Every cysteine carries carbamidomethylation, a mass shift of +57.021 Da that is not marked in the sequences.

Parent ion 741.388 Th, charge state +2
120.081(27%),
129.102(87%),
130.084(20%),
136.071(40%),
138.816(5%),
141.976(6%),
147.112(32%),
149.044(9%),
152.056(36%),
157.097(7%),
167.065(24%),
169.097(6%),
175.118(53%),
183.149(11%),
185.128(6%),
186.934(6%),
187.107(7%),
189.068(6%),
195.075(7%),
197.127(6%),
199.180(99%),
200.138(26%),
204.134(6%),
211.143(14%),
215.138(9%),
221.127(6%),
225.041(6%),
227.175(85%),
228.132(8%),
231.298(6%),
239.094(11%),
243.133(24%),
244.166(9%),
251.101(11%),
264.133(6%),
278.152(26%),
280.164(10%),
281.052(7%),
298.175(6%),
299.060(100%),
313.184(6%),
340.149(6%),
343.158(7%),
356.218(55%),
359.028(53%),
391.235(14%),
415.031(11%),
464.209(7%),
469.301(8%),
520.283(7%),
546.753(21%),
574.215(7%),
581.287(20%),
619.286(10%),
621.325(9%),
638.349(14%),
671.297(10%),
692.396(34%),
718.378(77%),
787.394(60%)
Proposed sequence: LLELKS(+79.97)PTELMK
Confidence in the match: 99%
Modified residues: phosphorylation on S6
Formula: C63H113N14O22PS
Bonds covered: 9 of 11
Protein match: Centrosome-associated protein 350 (CEP350, Q5VT06)
Species: Homo sapiens
Peaks accounted for: y_1 (147.11) | y_2 (278.15) | y_3 (391.24) | y_4 (520.28) | y_5 (621.33) | y_6 (718.38) | b_2 (227.18) | b_3 (356.22) | b_4 (469.30) | y_1-H2O (129.10) | y_1-NH3 (130.08) | y_7-H3PO4 (787.39) | a_2 (199.18) | parent-H3PO4++ (692.40) | int LE-CO (215.14) | int LE (243.13)

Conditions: The specimen is from Homo sapiens. Recorded for this sample: material: cancer cell line. Protease used: trypsin. What were the spectra measured on? Q Exactive Plus.